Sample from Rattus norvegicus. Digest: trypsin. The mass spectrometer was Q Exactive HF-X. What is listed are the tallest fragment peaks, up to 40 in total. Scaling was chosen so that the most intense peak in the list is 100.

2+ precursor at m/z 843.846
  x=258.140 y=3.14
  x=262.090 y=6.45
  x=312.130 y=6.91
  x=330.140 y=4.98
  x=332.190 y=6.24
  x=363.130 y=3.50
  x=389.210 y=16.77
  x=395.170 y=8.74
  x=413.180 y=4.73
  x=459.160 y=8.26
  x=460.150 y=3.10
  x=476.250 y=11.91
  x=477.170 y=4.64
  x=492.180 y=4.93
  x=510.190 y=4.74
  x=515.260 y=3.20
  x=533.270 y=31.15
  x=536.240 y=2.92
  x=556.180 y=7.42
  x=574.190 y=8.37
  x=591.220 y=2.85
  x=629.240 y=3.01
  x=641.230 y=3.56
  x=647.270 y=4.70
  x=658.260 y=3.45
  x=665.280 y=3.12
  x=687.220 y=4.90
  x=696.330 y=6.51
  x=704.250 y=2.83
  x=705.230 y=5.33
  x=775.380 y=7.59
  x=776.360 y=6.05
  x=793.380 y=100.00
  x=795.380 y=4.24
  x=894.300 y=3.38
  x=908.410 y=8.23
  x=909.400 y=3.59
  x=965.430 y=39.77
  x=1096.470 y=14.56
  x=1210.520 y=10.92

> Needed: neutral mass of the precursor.
Using (m/z − 1.00728) × 2, the mass is 1685.677 Da.

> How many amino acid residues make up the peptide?
Number of residues: 18.

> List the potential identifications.
GGGGTM[Oxidation]NMGDPYGSGGQK, very strong

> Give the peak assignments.
y2-17 at 258.140, b5-18 at 312.130, b5 at 330.140, y3 at 332.190, TM[Oxidation]N internal at 363.130, y4 at 389.210, b6-64 at 413.180, b6-18 at 459.160, y5 at 476.250, b6 at 477.170, y6-18 at 515.260, y6 at 533.270, b7-17 at 574.190, b7 at 591.220, b8-64 at 658.260, y7 at 696.330, b8-18 at 704.250, b8-17 at 705.230, y8-18 at 775.380, y8-17 at 776.360, y8 at 793.380, b10 at 894.300, y9 at 908.410, y10 at 965.430, y11 at 1096.470, y12 at 1210.520